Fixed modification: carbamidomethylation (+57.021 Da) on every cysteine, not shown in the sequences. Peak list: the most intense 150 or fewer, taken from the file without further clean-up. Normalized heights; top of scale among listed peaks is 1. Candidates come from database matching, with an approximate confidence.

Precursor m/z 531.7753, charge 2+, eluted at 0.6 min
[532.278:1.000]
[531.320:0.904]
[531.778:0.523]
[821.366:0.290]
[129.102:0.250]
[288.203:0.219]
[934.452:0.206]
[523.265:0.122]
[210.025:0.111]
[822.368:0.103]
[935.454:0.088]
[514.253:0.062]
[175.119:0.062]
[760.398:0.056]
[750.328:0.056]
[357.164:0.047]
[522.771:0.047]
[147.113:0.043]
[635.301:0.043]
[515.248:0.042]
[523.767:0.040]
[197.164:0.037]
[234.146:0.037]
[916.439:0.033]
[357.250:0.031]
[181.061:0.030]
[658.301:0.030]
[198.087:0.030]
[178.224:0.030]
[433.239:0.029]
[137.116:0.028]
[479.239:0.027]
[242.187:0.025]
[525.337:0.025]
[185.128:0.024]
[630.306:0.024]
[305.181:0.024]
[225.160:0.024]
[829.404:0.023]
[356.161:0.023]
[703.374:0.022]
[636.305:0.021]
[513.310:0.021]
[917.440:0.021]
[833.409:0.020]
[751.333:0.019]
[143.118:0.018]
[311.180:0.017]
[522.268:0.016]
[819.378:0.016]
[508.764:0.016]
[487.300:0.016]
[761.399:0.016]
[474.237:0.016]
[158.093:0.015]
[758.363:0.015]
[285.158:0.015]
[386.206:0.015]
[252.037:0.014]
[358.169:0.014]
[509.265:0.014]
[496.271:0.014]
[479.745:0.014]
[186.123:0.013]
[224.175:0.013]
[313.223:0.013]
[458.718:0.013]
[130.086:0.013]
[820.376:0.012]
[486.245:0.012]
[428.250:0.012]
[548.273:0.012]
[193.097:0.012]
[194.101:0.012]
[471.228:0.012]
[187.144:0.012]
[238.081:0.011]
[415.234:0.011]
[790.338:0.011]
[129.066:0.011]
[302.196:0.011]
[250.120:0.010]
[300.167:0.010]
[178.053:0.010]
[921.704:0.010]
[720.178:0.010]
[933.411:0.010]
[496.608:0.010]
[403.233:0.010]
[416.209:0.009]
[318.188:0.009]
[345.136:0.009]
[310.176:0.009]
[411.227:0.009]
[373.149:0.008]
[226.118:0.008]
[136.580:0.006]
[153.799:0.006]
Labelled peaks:
- 147.113: y1+
- 234.146: y2+
- 305.181: y3+
- 433.239: y4+
- 548.273: y5+
- 635.301: y6+
- 750.328: y7+
- 821.366: y8+
- 934.452: y9+
- 242.187: b2+
- 313.223: b3+
- 428.250: b4+
- 630.306: b6+
- 758.363: b7+
- 829.404: b8+
- 916.439: b9+
- 458.718: b9++
- 129.102: y1-H2O+
- 130.086: y1-NH3+
- 415.234: y4-H2O+
- 416.209: y4-NH3+
- 224.175: b2-H2O+
- 225.160: b2-NH3+
- 411.227: b4-NH3+
- 522.771: parent-H2O++
- 523.265: parent-NH3++
- 531.778: parent++
- 185.128: internal LA
- 523.767: parent-NH3++ isotope
- 636.305: y6+ isotope
- 751.333: y7+ isotope
- 822.368: y8+ isotope
- 917.440: b9+ isotope
- 935.454: y9+ isotope
ID: KLADSDQASK, firm
Chemical formula: C43H75N13O18; Calculated monoisotopic mass: 1061.5353 Da; Precursor mass error: +0.7 ppm; Share of listed intensity explained: 40%; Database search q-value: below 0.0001; Measured neutral mass: 1061.536 Da

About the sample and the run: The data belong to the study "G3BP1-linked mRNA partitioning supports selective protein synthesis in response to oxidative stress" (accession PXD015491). The sample was obtained from Homo sapiens. The sample was digested using trypsin. Instrument: Orbitrap Fusion Lumos; fragmentation: HCD.